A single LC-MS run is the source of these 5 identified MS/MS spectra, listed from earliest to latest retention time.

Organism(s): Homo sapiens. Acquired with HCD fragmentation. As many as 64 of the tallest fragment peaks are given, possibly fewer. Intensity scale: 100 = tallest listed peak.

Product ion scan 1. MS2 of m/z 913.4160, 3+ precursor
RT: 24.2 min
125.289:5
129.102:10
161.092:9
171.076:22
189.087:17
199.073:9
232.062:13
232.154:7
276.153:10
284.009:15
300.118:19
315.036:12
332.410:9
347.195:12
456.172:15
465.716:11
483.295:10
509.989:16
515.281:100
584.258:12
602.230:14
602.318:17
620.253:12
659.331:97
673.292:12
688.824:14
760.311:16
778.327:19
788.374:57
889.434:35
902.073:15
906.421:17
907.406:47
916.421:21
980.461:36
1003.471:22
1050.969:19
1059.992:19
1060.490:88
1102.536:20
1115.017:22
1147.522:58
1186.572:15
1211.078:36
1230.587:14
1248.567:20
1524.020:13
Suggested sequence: STESSQSAKPVSGQDTSGNTEGSPAAEK isolated at M+1
Chance of being right: 90%
Modified residues: none
Calculated mass: 2736.2322 Da
Source protein: Chloride channel CLIC-like protein 1 (CLCC1, Q96S66)
Neutral mass: 2737.226 Da (M+1 peak)
Order taken from the database: S1-T2, E3-Q6, S7-A8, S12-D15, G18-N19, P24-A25, E27-K28
Peak identities: 129.102 y1-H2O | 161.092 a2 | 171.076 b2-H2O | 189.087 b2 | 276.153 y2 | 300.118 b3-H2O | 347.195 y3 | 515.281 y5 | 602.230 b6-H2O | 602.318 y6 | 620.253 b6 | 659.331 y7 | 673.292 y14-H2O++ | 760.311 b8-H2O | 778.327 b8 | 788.374 y8 | 889.434 y9 | 906.421 b9 | 907.406 prec-NH3+++ | 916.421 y19++ | 980.461 y20++ | 1003.471 b10 | 1050.969 y22-NH3++ | 1060.490 y11 | 1102.536 b11 | 1115.017 y23-NH3++ | 1147.522 y12 | 1248.567 y13

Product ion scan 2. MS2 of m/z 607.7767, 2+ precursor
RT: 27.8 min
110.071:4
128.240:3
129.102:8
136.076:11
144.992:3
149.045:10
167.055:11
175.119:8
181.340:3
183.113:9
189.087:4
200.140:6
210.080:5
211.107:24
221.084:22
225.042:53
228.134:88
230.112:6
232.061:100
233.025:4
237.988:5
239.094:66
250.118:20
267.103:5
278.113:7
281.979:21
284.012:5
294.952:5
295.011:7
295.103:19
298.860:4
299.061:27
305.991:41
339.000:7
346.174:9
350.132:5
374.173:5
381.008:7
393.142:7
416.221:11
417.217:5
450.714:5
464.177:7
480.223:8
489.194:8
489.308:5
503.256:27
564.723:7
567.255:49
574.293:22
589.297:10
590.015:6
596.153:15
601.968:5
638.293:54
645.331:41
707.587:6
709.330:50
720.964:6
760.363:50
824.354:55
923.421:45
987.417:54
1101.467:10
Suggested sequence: LNYDAASGTM[+15.9949]R
Chance of being right: 99%
Modified residues: oxidation on M10
Calculated mass: 1213.5397 Da
Source protein: Chloride channel CLIC-like protein 1 (CLCC1, Q96S66)
Neutral mass: 1213.539 Da
Order taken from the database: G8-M10
Peak identities: 136.076 immonium Y | 175.119 y1 | 200.140 a2 | 211.107 b2-NH3 | 228.134 b2 | 230.112 int AAS | 350.132 int YDA | 374.173 b3-NH3 | 393.142 int NYD | 464.177 int NYDA | 480.223 y4 | 489.194 b4-NH3 | 503.256 y5-CH4SO | 567.255 y5 | 574.293 y6-CH4SO | 638.293 y6 | 645.331 y7-CH4SO | 709.330 y7 | 760.363 y8-CH4SO | 824.354 y8 | 923.421 y9-CH4SO | 987.417 y9 | 1101.467 y10

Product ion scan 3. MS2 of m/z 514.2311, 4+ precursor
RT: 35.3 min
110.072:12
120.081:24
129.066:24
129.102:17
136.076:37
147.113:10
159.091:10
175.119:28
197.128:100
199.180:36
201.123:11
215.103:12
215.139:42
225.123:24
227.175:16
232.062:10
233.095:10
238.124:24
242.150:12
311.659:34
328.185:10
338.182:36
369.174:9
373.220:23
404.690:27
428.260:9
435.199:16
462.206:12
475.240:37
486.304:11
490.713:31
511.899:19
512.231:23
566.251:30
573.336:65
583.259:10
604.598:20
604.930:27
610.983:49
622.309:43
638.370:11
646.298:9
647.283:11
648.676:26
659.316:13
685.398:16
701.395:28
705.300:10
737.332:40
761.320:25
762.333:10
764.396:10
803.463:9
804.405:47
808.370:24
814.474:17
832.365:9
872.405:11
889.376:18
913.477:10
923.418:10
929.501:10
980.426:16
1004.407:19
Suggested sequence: EIDYRPDGGAGDADFHYR
Chance of being right: 99%
Modified residues: none
Calculated mass: 2052.8926 Da
Source protein: Chloride channel CLIC-like protein 1 (CLCC1, Q96S66)
Neutral mass: 2052.895 Da
Order taken from the database: E1-I2, D3-Y4, R5-D7, G8-A10
Peak identities: 110.072 immonium H | 120.081 immonium F | 129.066 int GA | 136.076 immonium Y | 175.119 y1 | 215.139 a2 | 225.123 b2-H2O | 238.124 y3++ | 311.659 y4++ | 338.182 y2 | 369.174 y5++ | 404.690 y6++ | 435.199 int DYR | 462.206 y7++ | 475.240 y3 | 490.713 y8++ | 511.899 y14+++ | 512.231 y14+++ M+1 | 566.251 b11++ | 583.259 y11++ | 604.598 y16+++ | 604.930 y16+++ M+1 | 622.309 y4 | 659.316 b5-H2O | 737.332 y5 | 808.370 y6 | 980.426 y8

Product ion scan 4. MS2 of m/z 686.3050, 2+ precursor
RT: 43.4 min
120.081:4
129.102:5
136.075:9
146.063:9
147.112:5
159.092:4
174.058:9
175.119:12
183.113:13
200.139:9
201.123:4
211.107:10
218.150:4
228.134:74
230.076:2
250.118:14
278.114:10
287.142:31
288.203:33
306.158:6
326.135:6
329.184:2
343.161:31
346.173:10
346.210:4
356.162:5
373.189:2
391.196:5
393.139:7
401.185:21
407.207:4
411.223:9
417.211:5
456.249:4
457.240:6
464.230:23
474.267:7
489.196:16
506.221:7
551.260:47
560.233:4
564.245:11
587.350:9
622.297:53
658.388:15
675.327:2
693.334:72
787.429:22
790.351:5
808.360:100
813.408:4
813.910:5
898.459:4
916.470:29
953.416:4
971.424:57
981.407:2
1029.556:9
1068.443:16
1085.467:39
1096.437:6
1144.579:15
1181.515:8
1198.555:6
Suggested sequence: [+42.0106]-MLNYDAASGTMR
Chance of being right: 99%
Modified residues: acetylation on the N-terminus
Calculated mass: 1370.5959 Da
Source protein: Chloride channel CLIC-like protein 1 (CLCC1, Q96S66)
Neutral mass: 1370.595 Da
Order taken from the database: none
Peak identities: 136.075 immonium Y | 146.063 a1 | 174.058 b1 | 175.119 y1 | 200.139 int LN-CO | 228.134 int LN | 250.118 int NY-CO | 278.114 int NY | 287.142 b2 | 306.158 y2 | 373.189 a3 | 391.196 int LNY | 393.139 int NYD | 401.185 b3 | 407.207 y3 | 464.230 y4 | 506.221 int LNYD | 551.260 y5 | 564.245 b4 | 622.297 y6 | 675.327 y7-H2O | 693.334 y7 | 790.351 y8-H2O | 808.360 y8 | 953.416 y9-H2O | 971.424 y9 | 1068.443 y10-NH3 | 1085.467 y10 | 1181.515 y11-NH3 | 1198.555 y11

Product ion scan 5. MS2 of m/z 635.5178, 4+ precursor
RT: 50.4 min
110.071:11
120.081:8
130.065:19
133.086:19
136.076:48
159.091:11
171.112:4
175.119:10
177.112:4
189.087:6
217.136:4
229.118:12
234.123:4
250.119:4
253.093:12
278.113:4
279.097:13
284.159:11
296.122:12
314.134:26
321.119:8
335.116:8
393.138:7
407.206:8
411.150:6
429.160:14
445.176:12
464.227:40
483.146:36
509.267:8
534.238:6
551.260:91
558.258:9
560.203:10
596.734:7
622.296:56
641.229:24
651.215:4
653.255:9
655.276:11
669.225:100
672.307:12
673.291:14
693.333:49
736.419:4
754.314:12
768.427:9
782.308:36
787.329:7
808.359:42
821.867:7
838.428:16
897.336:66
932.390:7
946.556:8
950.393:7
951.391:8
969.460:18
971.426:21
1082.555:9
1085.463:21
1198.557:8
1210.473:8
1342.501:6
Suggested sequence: HDDDWIDPTDMLNYDAASGTMR
Chance of being right: 99%
Modified residues: none
Calculated mass: 2538.0428 Da
Source protein: Chloride channel CLIC-like protein 1 (CLCC1, Q96S66)
Neutral mass: 2538.042 Da
Order taken from the database: H1-D2, P8-M11, T20-M21
Peak identities: 110.071 immonium H | 136.076 immonium Y | 159.091 immonium W | 175.119 y1 | 229.118 int ID | 250.119 int NY-CO | 253.093 b2 | 278.113 int NY | 279.097 int YD | 296.122 int DPT-H2O | 314.134 int DPT | 335.116 b5++ | 393.138 int NYD | 407.206 y3 | 429.160 int DPTD | 445.176 int PTDM | 464.227 y4 | 483.146 b4 | 534.238 y5-NH3 | 551.260 y5 | 558.258 int PTDML | 596.734 b10-H2O++ | 622.296 y6 | 641.229 a5 | 651.215 b5-H2O | 669.225 b5 | 693.333 y7 | 754.314 a6 | 782.308 b6 | 808.359 y8 | 821.867 y15++ | 897.336 b7 | 971.426 y9 | 1085.463 y10 | 1198.557 y11